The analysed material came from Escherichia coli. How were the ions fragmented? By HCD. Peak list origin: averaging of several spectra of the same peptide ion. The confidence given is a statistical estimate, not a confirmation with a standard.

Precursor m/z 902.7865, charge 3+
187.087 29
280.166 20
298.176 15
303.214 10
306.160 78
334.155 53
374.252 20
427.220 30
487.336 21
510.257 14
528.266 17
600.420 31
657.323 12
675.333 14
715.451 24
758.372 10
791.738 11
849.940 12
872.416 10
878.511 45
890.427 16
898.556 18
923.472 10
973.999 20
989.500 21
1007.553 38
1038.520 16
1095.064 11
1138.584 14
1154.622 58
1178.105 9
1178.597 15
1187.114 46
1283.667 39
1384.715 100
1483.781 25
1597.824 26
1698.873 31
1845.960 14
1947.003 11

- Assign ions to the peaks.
  303.214: y2+ +KR; 374.252: y3+ +A; 487.336: y4+ +L; 600.420: y5+ +I; 715.451: y6+ +D; 878.511: y7+ +Y; 1007.553: y8+ +E; 1154.622: y9+ +F; 1283.667: y10+ +E; 1384.715: y11+ +T; 1483.781: y12+ +V; 1597.824: y13+ +N; 1698.873: y14+ +T; 849.940: y14++; 923.472: y15++ +F; 1947.003: y16+ +T; 973.999: y16++; 1038.520: y17++ +E; 1095.064: y18++ +L; 1138.584: y19++ +S; 1187.114: y20++ +P; 791.738: y20+++; 334.155: b2+ +FW; 1178.105: y20-H2O++; 1178.597: y20-NH3++; 306.160: a2+; 280.166: internal-PSL-H2O; 298.176: internal-PSL; 427.220: internal-PSLE; 528.266: internal-PSLET; 675.333: internal-PSLETF

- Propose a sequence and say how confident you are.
  FWPSLETFTNVTEFEYDILAKR
ID confidence: 0.99